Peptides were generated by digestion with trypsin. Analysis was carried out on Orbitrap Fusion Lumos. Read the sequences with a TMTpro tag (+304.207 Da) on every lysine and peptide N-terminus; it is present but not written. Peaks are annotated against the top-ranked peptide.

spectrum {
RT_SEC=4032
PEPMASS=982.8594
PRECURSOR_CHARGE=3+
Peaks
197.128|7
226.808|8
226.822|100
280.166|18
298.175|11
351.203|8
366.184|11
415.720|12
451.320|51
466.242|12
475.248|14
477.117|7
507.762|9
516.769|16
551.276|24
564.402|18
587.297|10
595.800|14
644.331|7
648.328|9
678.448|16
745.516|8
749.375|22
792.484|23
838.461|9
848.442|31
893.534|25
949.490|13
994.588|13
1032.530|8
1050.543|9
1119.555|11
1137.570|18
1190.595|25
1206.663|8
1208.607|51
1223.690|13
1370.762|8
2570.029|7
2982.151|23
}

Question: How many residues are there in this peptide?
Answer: It contains 23 residues.

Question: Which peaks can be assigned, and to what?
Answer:
ion	m/z
y1	451.320
y2	564.402
y3	678.448
y4	792.484
y5	893.534
y6	994.588
y9	1223.690
y10	1370.762
b3	648.328
b4	749.375
b5	848.442
b6	949.490
b7	1050.543
b8	1137.570
b9	1208.607
y9-NH3	1206.663
b7-H2O	1032.530
b8-H2O	1119.555
b9-H2O	1190.595
internal-PV	197.128
internal-PVT-H2O	280.166
internal-PVT	298.175

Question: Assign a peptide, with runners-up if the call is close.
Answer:
1. NNDTVTTSAPVTAFGATTTNNIK	very strong, 99%

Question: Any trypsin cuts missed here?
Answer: The peptide contains none.